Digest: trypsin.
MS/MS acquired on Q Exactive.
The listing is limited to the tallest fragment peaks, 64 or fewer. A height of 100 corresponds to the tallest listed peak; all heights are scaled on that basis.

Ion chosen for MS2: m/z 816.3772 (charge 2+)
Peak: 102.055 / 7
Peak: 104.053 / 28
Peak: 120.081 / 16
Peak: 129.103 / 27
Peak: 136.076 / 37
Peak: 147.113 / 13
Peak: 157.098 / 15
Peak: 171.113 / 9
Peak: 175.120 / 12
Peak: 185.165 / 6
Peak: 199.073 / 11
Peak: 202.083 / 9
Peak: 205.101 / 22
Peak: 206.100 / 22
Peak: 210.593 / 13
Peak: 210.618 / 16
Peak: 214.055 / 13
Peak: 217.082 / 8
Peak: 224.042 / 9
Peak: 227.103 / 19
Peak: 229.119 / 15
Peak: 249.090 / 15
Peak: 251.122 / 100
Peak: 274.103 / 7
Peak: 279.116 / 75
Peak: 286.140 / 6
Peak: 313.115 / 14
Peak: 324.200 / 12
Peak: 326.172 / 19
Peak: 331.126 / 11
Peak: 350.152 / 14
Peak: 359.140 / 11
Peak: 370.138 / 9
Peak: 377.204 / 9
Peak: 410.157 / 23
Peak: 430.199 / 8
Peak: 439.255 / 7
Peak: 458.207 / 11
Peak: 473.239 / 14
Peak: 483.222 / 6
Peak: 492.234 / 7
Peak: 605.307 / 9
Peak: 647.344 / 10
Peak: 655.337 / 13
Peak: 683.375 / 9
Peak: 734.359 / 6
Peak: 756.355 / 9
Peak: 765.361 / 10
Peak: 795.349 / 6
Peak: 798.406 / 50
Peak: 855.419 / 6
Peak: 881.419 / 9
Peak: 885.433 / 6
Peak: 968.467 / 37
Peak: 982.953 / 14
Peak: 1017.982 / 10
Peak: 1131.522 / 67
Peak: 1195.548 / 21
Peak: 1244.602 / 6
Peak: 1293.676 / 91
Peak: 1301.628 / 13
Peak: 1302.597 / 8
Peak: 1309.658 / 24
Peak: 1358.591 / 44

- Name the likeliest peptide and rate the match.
  GGSEGIYSFELDTEK
ID confidence: almost certain, 99%

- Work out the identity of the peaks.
  102.055: E immonium | 120.081: F immonium | 129.103: y1-H2O | 136.076: Y immonium | 147.113: y1 | 202.083: b3 | 274.103: internal GSE | 313.115: b4-H2O | 331.126: b4 | 370.138: b5-H2O | 377.204: y3 | 483.222: b6-H2O | 492.234: y4 | 605.307: y5 | 734.359: y6 | 881.419: y7 | 968.467: y8 | 1131.522: y9 | 1244.602: y10 | 1301.628: y11